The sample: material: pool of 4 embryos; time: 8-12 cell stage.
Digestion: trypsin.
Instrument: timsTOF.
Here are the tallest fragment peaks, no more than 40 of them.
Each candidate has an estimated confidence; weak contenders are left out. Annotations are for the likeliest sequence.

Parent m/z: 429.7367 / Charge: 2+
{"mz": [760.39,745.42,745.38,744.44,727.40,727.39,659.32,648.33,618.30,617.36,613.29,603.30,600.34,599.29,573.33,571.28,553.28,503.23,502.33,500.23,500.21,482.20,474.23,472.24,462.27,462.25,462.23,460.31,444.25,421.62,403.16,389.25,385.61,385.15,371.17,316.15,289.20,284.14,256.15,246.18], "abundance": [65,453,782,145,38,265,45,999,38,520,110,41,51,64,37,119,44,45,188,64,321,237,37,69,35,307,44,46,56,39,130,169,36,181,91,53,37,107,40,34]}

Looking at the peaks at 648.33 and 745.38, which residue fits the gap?
A difference of 97.05 is observed; it matches proline (P), residue mass 97.05.

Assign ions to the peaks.
246.18 y2 +VK | 462.25 y4 +SE | 648.33 y5 +W | 745.38 y6 +P | 613.29 b5 | 444.25 y4-H2O | 727.39 y6-H2O | 316.15 int(SEV) | 371.17 int(PWS) | 385.15 int(WSE-H2O) | 403.16 int(WSE) | 500.21 int(PWSE)

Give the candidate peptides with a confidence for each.
  IPWSEVK [probable, 90%]
Another precursor seems to contribute: LQDLTLR (2+, m/z 429.75): 389.25 y3 | 502.33 y4 | 617.36 y5 | 745.42 y6